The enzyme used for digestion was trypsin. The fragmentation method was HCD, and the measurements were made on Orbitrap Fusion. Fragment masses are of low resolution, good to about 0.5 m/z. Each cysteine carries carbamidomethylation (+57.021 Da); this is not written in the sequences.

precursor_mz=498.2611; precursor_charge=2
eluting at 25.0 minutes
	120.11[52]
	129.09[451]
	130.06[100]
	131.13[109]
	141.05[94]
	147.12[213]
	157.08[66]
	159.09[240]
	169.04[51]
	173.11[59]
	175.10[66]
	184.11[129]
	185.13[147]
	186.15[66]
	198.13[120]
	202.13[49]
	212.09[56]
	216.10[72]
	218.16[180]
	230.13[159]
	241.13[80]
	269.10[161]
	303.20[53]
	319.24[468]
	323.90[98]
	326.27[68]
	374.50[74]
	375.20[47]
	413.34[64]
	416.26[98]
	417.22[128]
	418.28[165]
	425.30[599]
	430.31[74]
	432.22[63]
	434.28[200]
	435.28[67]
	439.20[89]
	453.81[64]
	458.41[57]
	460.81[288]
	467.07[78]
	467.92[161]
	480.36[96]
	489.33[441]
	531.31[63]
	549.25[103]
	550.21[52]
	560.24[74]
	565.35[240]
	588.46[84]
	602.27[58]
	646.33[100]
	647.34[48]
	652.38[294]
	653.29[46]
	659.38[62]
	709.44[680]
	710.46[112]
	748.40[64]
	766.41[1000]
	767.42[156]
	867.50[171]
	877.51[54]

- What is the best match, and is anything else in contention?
  GATGGSFVTAK, very high, 99%

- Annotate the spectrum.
  F immonium (120.11), b_2 (129.09), y_1 (147.12), a_3 (202.13), b_3-H2O (212.09), y_2 (218.16), b_3 (230.13), b_4-H2O (269.10), y_3 (319.24), b_5-H2O (326.27), b_6-H2O (413.34), y_4 (418.28), y_9-H2O++ (425.30), y_9++ (434.28), prec-H2O++ (489.33), b_7-H2O (560.24), y_5 (565.35), y_6 (652.38), y_6 iso1 (653.29), b_8-H2O (659.38), y_7 (709.44), y_7 iso1 (710.46), y_8-H2O (748.40), y_8 (766.41), y_8 iso1 (767.42), y_9 (867.50)

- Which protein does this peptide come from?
  UDP-N-acetylmuramoyl-tripeptide--D-alanyl-D-alanine ligase (murF, A0ABU5LRW9, Sphingomonas sanguinis), residues 256 to 266.

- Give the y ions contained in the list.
  y1, y2, y3, y4, y5, y6, y7, y8 and y9.

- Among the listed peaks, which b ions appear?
  b2 and b3.

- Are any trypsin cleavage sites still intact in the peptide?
  No site was missed.